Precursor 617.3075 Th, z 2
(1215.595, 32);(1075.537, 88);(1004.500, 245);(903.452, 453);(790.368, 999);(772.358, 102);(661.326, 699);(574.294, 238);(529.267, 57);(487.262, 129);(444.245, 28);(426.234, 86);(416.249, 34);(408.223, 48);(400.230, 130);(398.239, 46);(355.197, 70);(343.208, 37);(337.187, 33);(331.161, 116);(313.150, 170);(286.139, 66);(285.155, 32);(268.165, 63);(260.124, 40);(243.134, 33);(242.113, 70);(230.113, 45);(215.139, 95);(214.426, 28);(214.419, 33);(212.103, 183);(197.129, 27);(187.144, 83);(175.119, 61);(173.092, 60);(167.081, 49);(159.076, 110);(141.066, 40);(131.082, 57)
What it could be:
* ASATLESSSGPAR (near certain)
Monoisotopic mass: 1232.5997 Da
Precursor error: +0.6 ppm
Cleavages seen: 10 of 12
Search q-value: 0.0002
Taxon: Homo sapiens
Measured neutral mass: 1232.600 Da
Annotated peaks:
* 790.368 = y8
* 661.326 = y7
* 903.452 = y9
* 1004.500 = y10
* 574.294 = y6
* 212.103 = b3-H2O
* 313.150 = b4-H2O
* 400.230 = y4
* 487.262 = y5
* 331.161 = b4
* 159.076 = b2
* 772.358 = y8-H2O
* 215.139 = internal-TL
* 1075.537 = y11
* 426.234 = b5-H2O
* 187.144 = internal-TL-CO
* 242.113 = internal-SGP
* 175.119 = y1
* 173.092 = internal-AT
* 131.082 = a2
* 529.267 = y11-H2O(2+)
* 230.113 = b3
* 141.066 = b2-H2O
* 260.124 = internal-SAT
* 343.208 = y3
* 416.249 = a5
* 243.134 = internal-LE
* 444.245 = b5
* 197.129 = internal-TL-H2O

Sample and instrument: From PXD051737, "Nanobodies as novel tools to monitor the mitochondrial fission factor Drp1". Taxonomy: Homo sapiens. Conditions of this sample: strain: U2OS; material: cell lysate pull-down (bound fraction); extract: nanotrap immunoprecipitation. The protease used was trypsin. The spectra were recorded on Q Exactive HF. Multiply charged fragments may be listed at their singly charged m/z, since the data were charge-deconvoluted.